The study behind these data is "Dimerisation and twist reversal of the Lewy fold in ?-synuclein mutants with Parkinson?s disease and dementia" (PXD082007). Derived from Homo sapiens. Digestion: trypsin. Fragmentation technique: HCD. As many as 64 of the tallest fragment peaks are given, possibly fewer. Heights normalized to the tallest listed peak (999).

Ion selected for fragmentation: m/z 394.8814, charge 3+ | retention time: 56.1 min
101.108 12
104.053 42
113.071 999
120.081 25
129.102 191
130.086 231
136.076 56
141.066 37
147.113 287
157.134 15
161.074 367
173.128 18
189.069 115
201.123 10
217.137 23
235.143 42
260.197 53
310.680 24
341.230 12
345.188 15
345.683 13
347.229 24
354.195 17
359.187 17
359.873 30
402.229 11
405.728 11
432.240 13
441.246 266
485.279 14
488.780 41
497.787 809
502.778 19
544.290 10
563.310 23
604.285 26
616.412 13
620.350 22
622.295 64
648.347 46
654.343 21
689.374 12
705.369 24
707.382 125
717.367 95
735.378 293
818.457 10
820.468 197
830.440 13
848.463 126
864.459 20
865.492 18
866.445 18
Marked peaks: imm(K) 101.11, imm(M) 104.05, y1-H2O 129.10, y1-NH3 130.09, imm(Y) 136.08, y1 147.11, a2 161.07, SI-CO internal 173.13, b2 189.07, SI internal 201.12, y2 260.20, LAR internal 341.23, y3 347.23, y7++ 405.73, y8-H2O++ 432.24, y8++ 441.25, y9-H2O++ 488.78, y9++ 497.79, y10++ 563.31, y6 654.34, y8-NH3 864.46
Candidate: GMLARGSYSIK
Certainty: 0.99
Other possibilities: n/a
Modifications: none
Elemental formula: C51H87N15O15S
Mass error: -0.3 ppm
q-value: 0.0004
Source protein: Rho GDP-dissociation inhibitor 1 (ARHGDIA, P52565)
Residues: 168-178
Organism: Homo sapiens